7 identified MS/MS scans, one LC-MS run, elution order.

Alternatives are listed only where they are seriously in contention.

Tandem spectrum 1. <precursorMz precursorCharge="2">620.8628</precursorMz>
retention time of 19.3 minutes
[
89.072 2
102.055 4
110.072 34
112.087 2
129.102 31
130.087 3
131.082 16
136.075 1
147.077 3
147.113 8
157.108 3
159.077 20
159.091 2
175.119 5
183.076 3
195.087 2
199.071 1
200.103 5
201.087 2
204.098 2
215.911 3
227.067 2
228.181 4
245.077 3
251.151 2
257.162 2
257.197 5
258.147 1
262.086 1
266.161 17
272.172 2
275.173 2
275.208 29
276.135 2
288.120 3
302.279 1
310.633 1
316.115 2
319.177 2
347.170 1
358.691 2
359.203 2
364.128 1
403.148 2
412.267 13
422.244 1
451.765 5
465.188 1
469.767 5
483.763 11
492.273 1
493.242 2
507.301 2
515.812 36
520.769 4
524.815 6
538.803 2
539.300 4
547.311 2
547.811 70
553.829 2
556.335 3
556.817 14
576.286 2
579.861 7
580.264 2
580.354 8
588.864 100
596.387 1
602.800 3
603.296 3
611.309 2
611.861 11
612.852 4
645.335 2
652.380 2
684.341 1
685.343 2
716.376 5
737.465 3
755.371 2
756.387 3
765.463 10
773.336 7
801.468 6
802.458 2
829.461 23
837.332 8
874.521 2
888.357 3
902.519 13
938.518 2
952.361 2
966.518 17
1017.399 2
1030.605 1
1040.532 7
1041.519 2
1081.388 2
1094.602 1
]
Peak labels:
* 147.113 = y1 +K
* 275.208 = y2 +K
* 412.267 = y3 +H
* 596.387 = y5 +AI
* 645.335 = b5
* 716.376 = b6 +A
* 358.691 = b6 2+
* 829.461 = b7 +I
* 966.518 = b8 +H
* 483.763 = b8 2+
* 547.811 = b9 2+ +K
* 129.102 = y1-H2O
* 130.087 = y1-NH3
* 257.197 = y2-H2O
* 652.380 = b6-CH4SO
* 765.463 = b7-CH4SO
* 902.519 = b8-CH4SO
* 538.803 = b9-H2O 2+
* 539.300 = b9-NH3 2+
* 228.181 = a2
* 801.468 = a7
* 938.518 = a8
* 588.864 = precursor-CH4SO 2+
* 611.861 = precursor-H2O 2+
* 102.055 = immonium E
* 110.072 = immonium H
* 112.087 = immonium R-NH3
Best candidate: RVLM[Oxidation]EAIHKK
Conf.: secure, 99%
Competing matches: none
Monoisotopic mass: 1239.7122 Da; Precursor mass error: -0.9 ppm; Backbone bonds with an ion: 5 of 9; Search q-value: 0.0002; Protein match: Ribosomal protein L19 (Esi_0024_0173, D8LJA8); Taxon: Ectocarpus siliculosus

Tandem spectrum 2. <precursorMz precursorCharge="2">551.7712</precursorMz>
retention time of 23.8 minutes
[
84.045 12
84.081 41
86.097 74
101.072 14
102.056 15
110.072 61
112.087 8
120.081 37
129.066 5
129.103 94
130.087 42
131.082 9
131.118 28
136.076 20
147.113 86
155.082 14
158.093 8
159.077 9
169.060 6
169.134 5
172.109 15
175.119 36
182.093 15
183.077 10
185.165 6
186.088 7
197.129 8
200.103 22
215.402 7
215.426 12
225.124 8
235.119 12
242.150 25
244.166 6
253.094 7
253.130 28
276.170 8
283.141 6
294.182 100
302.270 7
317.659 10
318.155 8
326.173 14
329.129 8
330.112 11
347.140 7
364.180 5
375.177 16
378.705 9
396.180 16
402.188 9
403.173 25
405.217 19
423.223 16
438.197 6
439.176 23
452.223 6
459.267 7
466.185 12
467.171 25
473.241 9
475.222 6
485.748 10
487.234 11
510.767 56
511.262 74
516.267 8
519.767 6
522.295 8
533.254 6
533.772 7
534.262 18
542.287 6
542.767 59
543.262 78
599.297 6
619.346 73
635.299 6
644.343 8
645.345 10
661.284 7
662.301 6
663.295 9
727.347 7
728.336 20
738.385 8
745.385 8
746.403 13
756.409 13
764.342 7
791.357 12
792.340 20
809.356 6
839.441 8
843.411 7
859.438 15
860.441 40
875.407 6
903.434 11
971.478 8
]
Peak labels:
* 147.113 = y1 +K
* 294.182 = y2 +F
* 423.223 = y3 +E
* 522.295 = y4 +V
* 619.346 = y5 +P
* 756.409 = y6 +H
* 378.705 = y6 2+
* 903.434 = y7 +M[Oxidation]
* 452.223 = y7 2+
* 200.103 = b2 +QA
* 347.140 = b3 +M[Oxidation]
* 809.356 = b7
* 129.103 = y1-H2O
* 130.087 = y1-NH3
* 276.170 = y2-H2O
* 405.217 = y3-H2O
* 738.385 = y6-H2O
* 839.441 = y7-CH4SO
* 182.093 = b2-H2O
* 183.077 = b2-NH3
* 283.141 = b3-CH4SO
* 329.129 = b3-H2O
* 330.112 = b3-NH3
* 466.185 = b4-H2O
* 467.171 = b4-NH3
* 662.301 = b6-H2O
* 663.295 = b6-NH3
* 791.357 = b7-H2O
* 792.340 = b7-NH3
* 396.180 = b7-H2O 2+
* 101.072 = a1
* 172.109 = a2
* 542.767 = precursor-H2O 2+
* 543.262 = precursor-NH3 2+
* 169.134 = int(PV-CO)
* 197.129 = int(PV)
* 235.119 = int(HP)
* 326.173 = int(PVE)
* 473.241 = int(PVEF)
* 84.045 = immonium E-H2O
* 84.081 = immonium K-NH3
* 102.056 = immonium E
* 110.072 = immonium H
* 120.081 = immonium F
Best candidate: QAM[Oxidation]HPVEFK
Conf.: secure, 99%
Competing matches: none
Monoisotopic mass: 1101.5277 Da; Precursor mass error: +0.1 ppm; Backbone bonds with an ion: 7 of 8; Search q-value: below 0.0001; Protein match: Uncharacterized protein (Esi_0010_0010, D8LBW0); Taxon: Ectocarpus siliculosus

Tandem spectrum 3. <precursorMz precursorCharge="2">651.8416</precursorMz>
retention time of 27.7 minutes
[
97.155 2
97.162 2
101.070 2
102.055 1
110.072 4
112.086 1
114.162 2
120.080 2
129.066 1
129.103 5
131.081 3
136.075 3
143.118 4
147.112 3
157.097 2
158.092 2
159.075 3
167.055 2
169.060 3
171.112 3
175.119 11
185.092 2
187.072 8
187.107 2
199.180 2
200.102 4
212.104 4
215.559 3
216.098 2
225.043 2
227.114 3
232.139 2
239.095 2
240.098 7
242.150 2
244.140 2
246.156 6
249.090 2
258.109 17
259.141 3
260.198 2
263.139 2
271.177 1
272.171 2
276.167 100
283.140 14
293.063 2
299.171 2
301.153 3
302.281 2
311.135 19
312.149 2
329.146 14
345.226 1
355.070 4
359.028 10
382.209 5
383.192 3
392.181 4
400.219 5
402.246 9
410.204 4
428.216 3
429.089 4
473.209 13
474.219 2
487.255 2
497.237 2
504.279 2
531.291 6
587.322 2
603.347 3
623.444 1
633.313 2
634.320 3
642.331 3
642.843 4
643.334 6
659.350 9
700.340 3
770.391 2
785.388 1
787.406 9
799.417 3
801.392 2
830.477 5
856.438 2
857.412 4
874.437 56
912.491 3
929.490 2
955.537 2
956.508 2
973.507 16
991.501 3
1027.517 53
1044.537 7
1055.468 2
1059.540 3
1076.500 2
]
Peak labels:
* 175.119 = y1 +R
* 276.167 = y2 +T
* 504.279 = y4 +LD
* 603.347 = y5 +V
* 830.477 = y7 +QV
* 1059.540 = y9 +ND
* 244.140 = b2 +SR
* 473.209 = b4 +ND
* 700.340 = b6 +QV
* 799.417 = b7 +V
* 912.491 = b8 +L
* 1027.517 = b9 +D
* 158.092 = y1-NH3
* 259.141 = y2-NH3
* 487.255 = y4-NH3
* 227.114 = b2-NH3
* 642.843 = precursor-H2O 2+
* 643.334 = precursor-NH3 2+
* 101.070 = immonium Q
* 112.086 = immonium R-NH3
Best candidate: SRNDQVVLDTR
Conf.: secure, 99%
Competing matches: none
Monoisotopic mass: 1301.6688 Da; Precursor mass error: -0.1 ppm; Backbone bonds with an ion: 7 of 10; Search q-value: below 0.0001; Protein match: Argininosuccinate lyase (ASL, D8LTB1); Taxon: Ectocarpus siliculosus

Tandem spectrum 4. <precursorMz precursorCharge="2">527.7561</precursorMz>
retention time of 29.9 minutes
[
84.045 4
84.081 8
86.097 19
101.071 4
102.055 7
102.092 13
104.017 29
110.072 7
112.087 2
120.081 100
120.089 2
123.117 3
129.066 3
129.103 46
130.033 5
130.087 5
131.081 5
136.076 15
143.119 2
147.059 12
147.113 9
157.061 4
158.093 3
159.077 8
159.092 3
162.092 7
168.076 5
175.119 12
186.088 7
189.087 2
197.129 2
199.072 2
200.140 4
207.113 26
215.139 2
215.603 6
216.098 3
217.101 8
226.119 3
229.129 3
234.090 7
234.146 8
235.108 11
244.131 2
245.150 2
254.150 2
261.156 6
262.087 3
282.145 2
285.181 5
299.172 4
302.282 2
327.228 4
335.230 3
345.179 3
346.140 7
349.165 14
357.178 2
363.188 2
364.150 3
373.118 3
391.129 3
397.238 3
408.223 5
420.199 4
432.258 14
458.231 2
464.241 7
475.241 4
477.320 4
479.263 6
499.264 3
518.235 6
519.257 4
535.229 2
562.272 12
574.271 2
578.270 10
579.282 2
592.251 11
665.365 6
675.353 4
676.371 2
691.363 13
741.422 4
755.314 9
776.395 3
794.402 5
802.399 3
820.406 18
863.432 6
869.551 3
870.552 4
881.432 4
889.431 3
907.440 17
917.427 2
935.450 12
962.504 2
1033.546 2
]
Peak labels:
* 147.113 = y1 +K
* 234.146 = y2 +S
* 363.188 = y3 +E
* 464.241 = y4 +T
* 691.363 = y6 +LN
* 820.406 = y7 +E
* 907.440 = y8 +S
* 235.108 = b2 +FS
* 364.150 = b3 +E
* 129.103 = y1-H2O
* 130.087 = y1-NH3
* 345.179 = y3-H2O
* 802.399 = y7-H2O
* 889.431 = y8-H2O
* 217.101 = b2-H2O
* 346.140 = b3-H2O
* 207.113 = a2
* 357.178 = int(ELN)
* 84.045 = immonium E-H2O
* 84.081 = immonium K-NH3
* 86.097 = immonium L/I
* 102.055 = immonium E
* 120.081 = immonium F
Best candidate: FSELNTESK
Conf.: secure, 99%
Competing matches: none
Monoisotopic mass: 1053.4979 Da; Precursor mass error: -0.2 ppm; Backbone bonds with an ion: 7 of 8; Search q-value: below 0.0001; Protein match: Chaperone protein DnaK (dnaK, D1J774); Taxon: Ectocarpus siliculosus
Looks chimeric with: AKPNHAVSTLSGGWR (3+, m/z 527.61): y1 175.119, b2 200.140, y4 475.241, y5 562.272, y8 863.432, y9 962.504, y10 1033.546

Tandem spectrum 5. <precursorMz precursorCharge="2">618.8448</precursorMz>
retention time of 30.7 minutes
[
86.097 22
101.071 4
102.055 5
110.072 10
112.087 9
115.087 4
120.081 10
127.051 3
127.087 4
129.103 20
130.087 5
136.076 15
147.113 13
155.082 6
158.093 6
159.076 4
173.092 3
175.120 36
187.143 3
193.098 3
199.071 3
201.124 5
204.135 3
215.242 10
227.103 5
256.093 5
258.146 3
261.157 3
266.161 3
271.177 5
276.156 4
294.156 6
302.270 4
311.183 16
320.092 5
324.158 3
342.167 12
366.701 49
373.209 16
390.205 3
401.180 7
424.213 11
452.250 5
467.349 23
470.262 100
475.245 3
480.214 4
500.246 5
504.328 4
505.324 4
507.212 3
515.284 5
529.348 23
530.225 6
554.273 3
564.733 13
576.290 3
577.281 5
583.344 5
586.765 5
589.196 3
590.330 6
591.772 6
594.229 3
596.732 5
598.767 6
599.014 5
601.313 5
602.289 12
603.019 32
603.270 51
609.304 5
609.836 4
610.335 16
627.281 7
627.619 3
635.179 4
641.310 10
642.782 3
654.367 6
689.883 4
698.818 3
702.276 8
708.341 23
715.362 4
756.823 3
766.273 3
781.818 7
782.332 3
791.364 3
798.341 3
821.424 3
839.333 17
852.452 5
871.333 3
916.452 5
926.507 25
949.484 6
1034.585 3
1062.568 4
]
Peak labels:
* 175.120 = y1 +R
* 529.348 = y4 +LQL
* 926.507 = y8
* 590.330 = y10 2+ +PR
* 155.082 = b2 +GP
* 311.183 = b3 +R
* 708.341 = b7
* 821.424 = b8 +L
* 949.484 = b9 +Q
* 475.245 = b9 2+
* 1062.568 = b10 +L
* 158.093 = y1-NH3
* 271.177 = y2-NH3
* 294.156 = b3-NH3
* 576.290 = b6-NH3
* 127.087 = a2
* 609.836 = precursor-H2O 2+
* 610.335 = precursor-NH3 2+
* 470.262 = int(DLQL)
* 86.097 = immonium L/I
* 101.071 = immonium Q
* 112.087 = immonium R-NH3
Best candidate: GPRPGQDLQLR
Conf.: secure, 99%
Competing matches: none
Monoisotopic mass: 1235.6735 Da; Precursor mass error: +1.3 ppm; Backbone bonds with an ion: 7 of 10; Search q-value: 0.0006; Protein match: Heat shock protein 40 (Hsp, D8LIJ8); Taxon: Ectocarpus siliculosus

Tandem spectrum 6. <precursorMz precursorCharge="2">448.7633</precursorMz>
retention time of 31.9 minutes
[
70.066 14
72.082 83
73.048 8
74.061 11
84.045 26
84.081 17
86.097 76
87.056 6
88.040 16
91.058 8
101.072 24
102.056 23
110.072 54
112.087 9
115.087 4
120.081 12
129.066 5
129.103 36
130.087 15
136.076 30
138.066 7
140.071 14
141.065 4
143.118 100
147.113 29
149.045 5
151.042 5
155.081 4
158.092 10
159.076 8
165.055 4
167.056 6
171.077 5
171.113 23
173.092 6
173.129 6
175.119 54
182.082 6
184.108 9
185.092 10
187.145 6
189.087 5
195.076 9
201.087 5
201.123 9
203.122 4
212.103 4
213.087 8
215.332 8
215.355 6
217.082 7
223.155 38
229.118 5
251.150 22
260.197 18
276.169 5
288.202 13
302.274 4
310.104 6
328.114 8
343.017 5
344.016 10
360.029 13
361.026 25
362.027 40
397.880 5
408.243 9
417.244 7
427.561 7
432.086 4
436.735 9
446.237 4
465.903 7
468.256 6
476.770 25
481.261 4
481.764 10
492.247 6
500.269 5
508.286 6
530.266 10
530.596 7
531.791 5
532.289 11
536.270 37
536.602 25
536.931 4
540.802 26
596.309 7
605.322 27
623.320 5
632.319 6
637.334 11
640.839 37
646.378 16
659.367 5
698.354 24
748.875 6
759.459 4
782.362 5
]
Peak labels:
* 147.113 = y1 +K
* 260.197 = y2 +L
* 646.378 = y6
* 759.459 = y7 +I
* 251.150 = b2 +HI
* 508.286 = b5 +SGL
* 637.334 = b6 +E
* 129.103 = y1-H2O
* 130.087 = y1-NH3
* 223.155 = a2
* 84.045 = immonium E-H2O
* 84.081 = immonium K-NH3
* 86.097 = immonium L/I
* 102.056 = immonium E
* 110.072 = immonium H
Best candidate: HISGLELK
Conf.: secure, 98%
Competing matches: none
Monoisotopic mass: 895.5127 Da; Precursor mass error: -0.7 ppm; Backbone bonds with an ion: 5 of 7; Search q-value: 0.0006; Protein match: ATPase (Esi_0017_0095, D7FMK6); Taxon: Ectocarpus siliculosus

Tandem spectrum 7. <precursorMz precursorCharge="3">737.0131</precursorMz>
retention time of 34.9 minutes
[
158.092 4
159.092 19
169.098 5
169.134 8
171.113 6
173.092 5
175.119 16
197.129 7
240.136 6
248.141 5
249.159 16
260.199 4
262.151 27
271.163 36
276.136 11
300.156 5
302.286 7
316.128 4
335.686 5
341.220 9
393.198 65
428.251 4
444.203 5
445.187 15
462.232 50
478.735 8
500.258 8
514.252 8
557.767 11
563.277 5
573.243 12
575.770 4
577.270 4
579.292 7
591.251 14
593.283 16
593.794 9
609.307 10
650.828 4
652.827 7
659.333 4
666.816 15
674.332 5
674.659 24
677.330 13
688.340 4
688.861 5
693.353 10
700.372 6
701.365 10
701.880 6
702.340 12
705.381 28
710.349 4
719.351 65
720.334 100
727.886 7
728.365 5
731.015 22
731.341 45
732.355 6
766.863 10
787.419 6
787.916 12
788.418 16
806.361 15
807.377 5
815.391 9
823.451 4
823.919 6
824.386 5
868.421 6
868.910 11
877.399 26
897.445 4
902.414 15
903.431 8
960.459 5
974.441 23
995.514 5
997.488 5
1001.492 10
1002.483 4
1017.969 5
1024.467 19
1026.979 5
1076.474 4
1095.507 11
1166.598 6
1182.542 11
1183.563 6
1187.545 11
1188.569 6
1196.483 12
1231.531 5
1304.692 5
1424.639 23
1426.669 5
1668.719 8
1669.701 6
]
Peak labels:
* 175.119 = y1 +R
* 262.151 = y2 +S
* 462.232 = y4 +AE
* 563.277 = y5 +T
* 677.330 = y6 +N
* 806.361 = y7 +E
* 877.399 = y8 +A
* 1024.467 = y9 +F
* 1095.507 = y10 +A
* 1182.542 = y11 +S
* 1424.639 = y14 +GNA
* 1668.719 = y16 +ED
* 1026.979 = y19 2+ +RLD
* 271.163 = b4 2+
* 335.686 = b5 2+ +E
* 393.198 = b6 2+ +D
* 478.735 = b8 2+ +GN
* 514.252 = b9 2+ +A
* 557.767 = b10 2+ +S
* 593.283 = b11 2+ +A
* 666.816 = b12 2+ +F
* 702.340 = b13 2+ +A
* 766.863 = b14 2+ +E
* 974.441 = b18 2+
* 1017.969 = b19 2+ +S
* 158.092 = y1-NH3
* 824.386 = b7-H2O
* 731.015 = precursor-H2O 3+
* 731.341 = precursor-NH3 3+
* 173.092 = int(TA)
Best candidate: RRLDEDGNASAFAENTAESR
Conf.: secure, 99%
Competing matches: none
Monoisotopic mass: 2208.0155 Da; Precursor mass error: +0.9 ppm; Backbone bonds with an ion: 15 of 19; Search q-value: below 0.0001

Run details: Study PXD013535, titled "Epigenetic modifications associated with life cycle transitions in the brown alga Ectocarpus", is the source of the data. The analysed material came from Ectocarpus siliculosus. Recorded for this sample: strain: Ec32; material: histones from isolated nuclei; extract: acid-extracted histones, SDS-PAGE gel band, protease digest. Protein digestion was performed with trypsin. Fragmentation by HCD; spectra measured on Q Exactive HF-X.